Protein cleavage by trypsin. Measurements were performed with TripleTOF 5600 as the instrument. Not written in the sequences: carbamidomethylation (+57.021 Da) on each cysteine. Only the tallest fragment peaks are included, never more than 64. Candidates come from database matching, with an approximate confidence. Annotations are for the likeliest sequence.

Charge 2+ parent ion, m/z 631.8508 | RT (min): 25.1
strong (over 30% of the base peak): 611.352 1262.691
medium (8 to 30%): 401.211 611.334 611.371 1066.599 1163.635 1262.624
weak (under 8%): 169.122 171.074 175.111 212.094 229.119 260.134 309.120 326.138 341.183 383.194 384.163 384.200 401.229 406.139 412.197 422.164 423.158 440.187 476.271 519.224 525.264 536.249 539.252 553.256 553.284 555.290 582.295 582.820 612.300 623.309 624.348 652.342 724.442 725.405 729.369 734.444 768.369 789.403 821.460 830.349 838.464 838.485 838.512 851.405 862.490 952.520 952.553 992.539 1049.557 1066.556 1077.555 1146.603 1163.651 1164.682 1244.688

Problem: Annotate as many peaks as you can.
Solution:
* 401.211 = y3
* 440.187 = int. PNNN
* 525.264 = y9-NH3^2
* 539.252 = b5
* 611.352 = y5
* 624.348 = a6
* 652.342 = b6
* 724.442 = y6
* 821.460 = y7-NH3
* 838.485 = y7
* 862.490 = b8
* 952.520 = y8
* 1049.557 = y9-NH3
* 1066.556 = y9
* 1146.603 = y10-NH3
* 1163.635 = y10
* 1262.691 = precursor

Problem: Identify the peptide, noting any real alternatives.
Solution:
  VPNNNLPIPER (prob. 0.99)

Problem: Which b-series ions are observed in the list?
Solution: b5, b6 and b8.